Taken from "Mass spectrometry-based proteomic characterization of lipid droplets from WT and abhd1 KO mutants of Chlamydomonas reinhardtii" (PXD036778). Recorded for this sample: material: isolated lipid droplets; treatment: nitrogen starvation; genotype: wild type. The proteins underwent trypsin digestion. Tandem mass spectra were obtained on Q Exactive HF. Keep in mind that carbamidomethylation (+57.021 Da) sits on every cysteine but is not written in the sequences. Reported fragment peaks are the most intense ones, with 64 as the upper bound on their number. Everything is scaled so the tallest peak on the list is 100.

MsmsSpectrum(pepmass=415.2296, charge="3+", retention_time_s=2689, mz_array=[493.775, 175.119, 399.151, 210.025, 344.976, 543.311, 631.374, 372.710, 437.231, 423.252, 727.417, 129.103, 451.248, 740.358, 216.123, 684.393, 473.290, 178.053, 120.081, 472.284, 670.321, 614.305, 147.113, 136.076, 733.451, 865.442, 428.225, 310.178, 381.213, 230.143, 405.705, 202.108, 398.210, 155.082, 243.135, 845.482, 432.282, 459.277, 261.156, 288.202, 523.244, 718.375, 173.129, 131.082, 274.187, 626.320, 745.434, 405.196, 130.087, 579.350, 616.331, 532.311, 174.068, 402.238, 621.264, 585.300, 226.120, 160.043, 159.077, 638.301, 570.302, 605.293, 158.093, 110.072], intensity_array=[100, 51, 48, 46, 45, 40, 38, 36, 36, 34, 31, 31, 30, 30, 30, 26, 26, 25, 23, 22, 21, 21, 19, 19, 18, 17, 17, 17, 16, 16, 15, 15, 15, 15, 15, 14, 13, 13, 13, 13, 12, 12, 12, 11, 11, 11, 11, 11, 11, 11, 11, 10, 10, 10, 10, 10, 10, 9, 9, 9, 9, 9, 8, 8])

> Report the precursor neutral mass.
1242.667 Da. Working: subtract the proton mass 1.00728 from the m/z, then multiply by 3.

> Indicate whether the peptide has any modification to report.
No.

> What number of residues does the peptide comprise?
A total of 12 residues.

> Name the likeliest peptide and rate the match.
SAVLELGDAGRR - 99%

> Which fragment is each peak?
- a2, 131.082
- y1-NH3, 158.093
- b2, 159.077
- y1, 175.119
- y4++, 230.143
- y7++, 372.710
- y8-H2O++, 428.225
- y8++, 437.231
- y4, 459.277
- y9++, 493.775
- y10++, 543.311
- y6-NH3, 614.305

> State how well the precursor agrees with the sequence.
We calculate m/z 415.2300, so the error is -0.9 ppm.

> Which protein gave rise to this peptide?
NADH:ubiquinone reductase (non-electrogenic) (CHLRE_16g691552v5, A0A2K3CWA6), residues 485 to 496.

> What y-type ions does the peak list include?
y1, y4, y7, y8, y9 and y10.

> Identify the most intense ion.
That peak, m/z 493.775, is y9++: the last 9 residues (LELGDAGRR), charge 2+.